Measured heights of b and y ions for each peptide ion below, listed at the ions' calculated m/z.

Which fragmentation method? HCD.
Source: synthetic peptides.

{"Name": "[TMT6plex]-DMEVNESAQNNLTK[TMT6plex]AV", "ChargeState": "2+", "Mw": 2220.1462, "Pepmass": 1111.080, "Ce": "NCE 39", "peaks": {"345.197": [78, "b1"], "476.238": [34, "b2"], "546.381": [28, "y3"], "605.280": [100, "b3"], "647.429": [28, "y4"], "704.349": [31, "b4"], "760.513": [9, "y5"], "818.392": [26, "b5"], "874.556": [6, "y6"], "947.434": [26, "b6"], "988.599": [7, "y7"], "1017.022": [4, "b14(2+)"], "1034.466": [16, "b7"], "1105.503": [9, "b8"], "1116.657": [4, "y8"], "1187.695": [4, "y9"], "1233.562": [6, "b9"], "1274.727": [4, "y10"], "1347.605": [4, "b10"], "1461.648": [4, "b11"], "1517.812": [2, "y12"], "1574.732": [2, "b12"]}}

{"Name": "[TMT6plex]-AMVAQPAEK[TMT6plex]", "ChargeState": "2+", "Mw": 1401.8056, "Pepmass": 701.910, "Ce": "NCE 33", "peaks": {"301.207": [31, "b1"], "376.276": [37, "y1"], "432.248": [55, "b2"], "505.318": [11, "y2"], "531.316": [54, "b3"], "576.355": [8, "y3"], "602.353": [48, "b4"], "673.408": [100, "y4"], "730.412": [81, "b5"], "801.467": [8, "y5"], "872.504": [52, "y6"], "971.572": [26, "y7"], "1027.544": [8, "b8"], "1102.613": [21, "y8"]}}

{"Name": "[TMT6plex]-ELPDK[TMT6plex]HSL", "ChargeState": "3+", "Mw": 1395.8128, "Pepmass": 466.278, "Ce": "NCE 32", "peaks": {"110.071": [31, "H immonium"], "132.102": [6, "y1"], "219.134": [10, "y2"], "356.193": [5, "y3"], "357.229": [8, "y4(2+)"], "359.213": [8, "b1"], "463.269": [4, "y6(2+)"], "472.297": [14, "b2"], "519.811": [1, "y7(2+)"], "521.321": [100, "b5(2+)"], "589.850": [17, "b6(2+)"], "633.366": [4, "b7(2+)"], "684.377": [24, "b4"], "828.478": [1, "y5"]}}

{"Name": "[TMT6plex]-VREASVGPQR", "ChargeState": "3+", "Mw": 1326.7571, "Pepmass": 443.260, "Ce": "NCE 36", "peaks": {"175.119": [100, "y1"], "200.619": [9, "y3(2+)"], "229.130": [8, "y4(2+)"], "243.174": [18, "b2(2+)"], "307.695": [11, "b3(2+)"], "329.239": [5, "b1"], "343.213": [4, "b4(2+)"], "386.729": [23, "b5(2+)"], "400.230": [20, "y3"], "436.264": [13, "b6(2+)"], "457.252": [62, "y4"], "464.774": [97, "b7(2+)"], "513.301": [6, "b8(2+)"], "556.320": [22, "y5"], "577.330": [25, "b9(2+)"], "643.352": [21, "y6"], "714.389": [16, "y7"], "772.451": [5, "b5"], "843.432": [8, "y8"], "928.541": [7, "b7"]}}

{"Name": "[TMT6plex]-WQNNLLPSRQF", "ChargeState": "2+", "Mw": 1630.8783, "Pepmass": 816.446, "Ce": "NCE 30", "peaks": {"294.145": [5, "y2"], "416.250": [45, "b1"], "450.246": [4, "y3"], "537.278": [4, "y4"], "544.308": [24, "b2"], "634.331": [100, "y5"], "658.351": [12, "b3"], "669.878": [71, "b9(2+)"], "733.907": [33, "b10(2+)"], "747.415": [25, "y6"], "772.394": [31, "b4"], "860.499": [13, "y7"], "885.478": [54, "b5"], "974.542": [10, "y8"], "998.562": [95, "b6"], "1088.585": [17, "y9"], "1216.643": [23, "y10"]}}

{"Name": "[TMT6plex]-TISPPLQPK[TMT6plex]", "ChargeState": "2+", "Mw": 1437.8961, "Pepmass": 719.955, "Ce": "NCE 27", "peaks": {"331.218": [29, "b1"], "376.276": [4, "y1"], "444.302": [45, "b2"], "454.792": [34, "y6(2+)"], "473.328": [100, "y2"], "498.308": [2, "y7(2+)"], "531.334": [76, "b3"], "601.387": [9, "y3"], "628.387": [2, "b4"], "714.471": [2, "y4"], "811.524": [10, "y5"], "838.524": [9, "b6"], "908.577": [42, "y6"], "966.582": [27, "b7"], "995.609": [18, "y7"], "1108.693": [7, "y8"]}}

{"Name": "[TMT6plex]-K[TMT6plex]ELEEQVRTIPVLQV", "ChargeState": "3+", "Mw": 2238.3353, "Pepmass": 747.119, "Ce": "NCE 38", "peaks": {"118.086": [12, "y1"], "246.145": [15, "y2"], "294.218": [6, "b1(2+)"], "358.739": [24, "b2(2+)"], "359.229": [4, "y3"], "415.281": [8, "b3(2+)"], "479.802": [13, "b4(2+)"], "544.324": [8, "b5(2+)"], "555.350": [4, "y5"], "587.428": [5, "b1"], "608.353": [17, "b6(2+)"], "657.887": [11, "b7(2+)"], "716.471": [7, "b2"], "735.938": [14, "b8(2+)"], "786.461": [24, "b9(2+)"], "843.004": [43, "b10(2+)"], "891.530": [52, "b11(2+)"], "941.064": [100, "b12(2+)"], "958.597": [4, "b4"], "997.606": [40, "b13(2+)"], "1061.635": [4, "b14(2+)"], "1087.640": [6, "b5"]}}

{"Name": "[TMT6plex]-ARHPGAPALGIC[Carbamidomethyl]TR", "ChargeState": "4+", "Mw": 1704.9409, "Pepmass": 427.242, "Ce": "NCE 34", "peaks": {"175.119": [7, "y1"], "218.602": [2, "y3(2+)"], "275.144": [2, "y4(2+)"], "276.167": [7, "y2"], "297.687": [1, "b3(2+)"], "374.724": [5, "b5(2+)"], "410.243": [44, "b6(2+)"], "436.197": [47, "y3"], "457.308": [1, "b2"], "458.769": [29, "b7(2+)"], "494.288": [100, "b8(2+)"], "549.281": [8, "y4"], "550.830": [11, "b9(2+)"], "579.341": [32, "b10(2+)"], "594.367": [1, "b3"], "606.303": [33, "y5"], "719.387": [2, "y6"], "819.479": [2, "b6"]}}

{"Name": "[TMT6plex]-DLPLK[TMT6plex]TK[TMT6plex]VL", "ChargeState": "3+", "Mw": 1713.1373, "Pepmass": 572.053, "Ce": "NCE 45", "peaks": {"132.102": [2, "y1"], "231.170": [6, "y2"], "345.197": [100, "b1"], "458.281": [37, "b2"], "513.342": [8, "b5(2+)"], "523.871": [3, "y5(2+)"], "555.334": [8, "b3"], "580.413": [3, "y6(2+)"], "588.428": [10, "y3"], "628.939": [22, "y7(2+)"], "668.418": [10, "b4"], "685.481": [15, "y8(2+)"], "689.476": [16, "y4"], "1046.734": [2, "y5"], "1256.871": [2, "y7"]}}

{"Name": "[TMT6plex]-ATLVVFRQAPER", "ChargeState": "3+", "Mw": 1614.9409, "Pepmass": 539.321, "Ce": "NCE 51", "peaks": {"175.119": [89, "y1"], "201.111": [3, "y3(2+)"], "301.207": [38, "b1"], "378.709": [1, "y6(2+)"], "401.214": [17, "y3"], "402.255": [100, "b2"], "472.251": [16, "y4"], "508.826": [10, "b7(2+)"], "515.339": [98, "b3"], "551.312": [1, "y9(2+)"], "572.856": [3, "b8(2+)"], "600.310": [14, "y5"], "608.374": [1, "b9(2+)"], "614.407": [50, "b4"], "713.476": [15, "b5"], "860.544": [3, "b6"]}}

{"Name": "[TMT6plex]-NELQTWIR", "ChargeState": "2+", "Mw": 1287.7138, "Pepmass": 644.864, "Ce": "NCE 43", "peaks": {"175.119": [100, "y1"], "288.203": [12, "y2"], "344.213": [31, "b1"], "473.256": [71, "b2"], "474.282": [14, "y3"], "575.330": [8, "y4"], "586.340": [47, "b3"], "703.389": [5, "y5"], "714.398": [43, "b4"], "815.446": [24, "b5"], "816.473": [18, "y6"], "945.515": [4, "y7"], "1001.525": [3, "b6"]}}

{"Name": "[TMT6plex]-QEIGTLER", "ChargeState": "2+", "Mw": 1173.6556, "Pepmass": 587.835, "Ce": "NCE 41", "peaks": {"175.119": [100, "y1"], "304.162": [7, "y2"], "358.229": [30, "b1"], "417.246": [6, "y3"], "487.271": [63, "b2"], "518.293": [3, "y4"], "575.315": [13, "y5"], "600.355": [23, "b3"], "657.377": [36, "b4"], "688.399": [29, "y6"], "758.425": [45, "b5"], "817.441": [16, "y7"], "871.509": [10, "b6"]}}

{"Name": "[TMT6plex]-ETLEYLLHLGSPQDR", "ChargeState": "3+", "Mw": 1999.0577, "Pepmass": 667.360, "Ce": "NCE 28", "peaks": {"175.119": [22, "y1"], "290.146": [5, "y2"], "455.230": [44, "y8(2+)"], "511.773": [12, "y9(2+)"], "515.257": [11, "y4"], "602.289": [11, "y5"], "614.842": [53, "b8(2+)"], "649.846": [6, "y11(2+)"], "659.311": [100, "y6"], "671.384": [33, "b9(2+)"], "699.895": [13, "b10(2+)"], "702.387": [23, "b4"], "743.411": [5, "b11(2+)"], "772.395": [48, "y7"], "865.450": [26, "b5"], "909.454": [25, "y8"], "913.480": [7, "b14(2+)"], "978.535": [30, "b6"], "1022.538": [7, "y9"], "1091.619": [32, "b7"]}}

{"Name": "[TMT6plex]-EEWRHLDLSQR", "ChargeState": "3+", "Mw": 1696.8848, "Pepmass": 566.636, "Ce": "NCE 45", "peaks": {"175.119": [100, "y1"], "252.150": [3, "y4(2+)"], "303.178": [9, "y2"], "359.213": [51, "b1"], "390.210": [15, "y3"], "415.722": [15, "b4(2+)"], "434.735": [8, "y7(2+)"], "484.251": [12, "b5(2+)"], "488.255": [69, "b2"], "503.294": [86, "y4"], "540.793": [7, "b6(2+)"], "598.307": [62, "b7(2+)"], "605.826": [8, "y9(2+)"], "618.321": [39, "y5"], "670.347": [4, "y10(2+)"], "674.335": [23, "b3"], "731.405": [35, "y6"], "830.436": [5, "b4"], "868.464": [32, "y7"], "967.495": [5, "b5"], "1195.606": [3, "b7"]}}